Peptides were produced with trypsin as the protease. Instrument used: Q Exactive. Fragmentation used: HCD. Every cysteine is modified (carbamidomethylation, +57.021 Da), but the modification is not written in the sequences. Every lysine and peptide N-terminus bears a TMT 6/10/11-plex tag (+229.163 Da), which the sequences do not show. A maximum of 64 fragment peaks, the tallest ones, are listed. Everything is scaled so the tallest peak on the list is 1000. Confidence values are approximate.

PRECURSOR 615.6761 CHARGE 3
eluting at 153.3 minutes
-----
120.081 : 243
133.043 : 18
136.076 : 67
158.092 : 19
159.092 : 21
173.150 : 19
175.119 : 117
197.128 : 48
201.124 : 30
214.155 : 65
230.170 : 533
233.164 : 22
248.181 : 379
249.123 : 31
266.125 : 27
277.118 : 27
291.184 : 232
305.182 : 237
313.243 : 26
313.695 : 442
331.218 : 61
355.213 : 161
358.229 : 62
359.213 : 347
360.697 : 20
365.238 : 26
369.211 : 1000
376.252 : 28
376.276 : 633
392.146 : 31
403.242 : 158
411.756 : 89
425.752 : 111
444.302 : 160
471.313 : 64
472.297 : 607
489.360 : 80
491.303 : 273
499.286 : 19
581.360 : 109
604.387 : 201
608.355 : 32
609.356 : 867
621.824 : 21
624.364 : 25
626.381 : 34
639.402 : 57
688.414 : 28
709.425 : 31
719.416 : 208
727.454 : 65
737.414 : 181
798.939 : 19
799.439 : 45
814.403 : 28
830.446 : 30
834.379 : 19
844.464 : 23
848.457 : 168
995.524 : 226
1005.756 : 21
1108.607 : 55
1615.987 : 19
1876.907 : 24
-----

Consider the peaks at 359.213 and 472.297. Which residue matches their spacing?
Observed 113.084, residue mass 113.084, matched to leucine or isoleucine (L/I).

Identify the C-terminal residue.
Lysine, written K.

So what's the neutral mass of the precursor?
The value is 1844.006 Da, the product of (m/z − 1.00728) and 3.

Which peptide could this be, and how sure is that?
EIHQIFEDLDK
Match confidence: 0.99
Alternatives: none found

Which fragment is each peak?
369.211: b4²⁺
609.356: b3
376.276: y1
472.297: b2
230.170: intact tag
359.213: b1
491.303: y2
120.081: imm(F)
305.182: b3²⁺
995.524: y6
719.416: y4
604.387: y3
737.414: b4
848.457: y5
444.302: a2
425.752: b5²⁺
581.360: a3
331.218: a1
1108.607: y7
392.146: FED internal
249.123: FE-CO internal
709.425: a4
830.446: y5-H2O
277.118: FE internal
266.125: HQ internal
360.697: b4-NH3²⁺
499.286: b6²⁺

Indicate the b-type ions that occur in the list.
b1, b2, b3, b4, b5 and b6.

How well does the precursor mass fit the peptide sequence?
The error is -1.1 ppm relative to the theoretical m/z of 615.6768.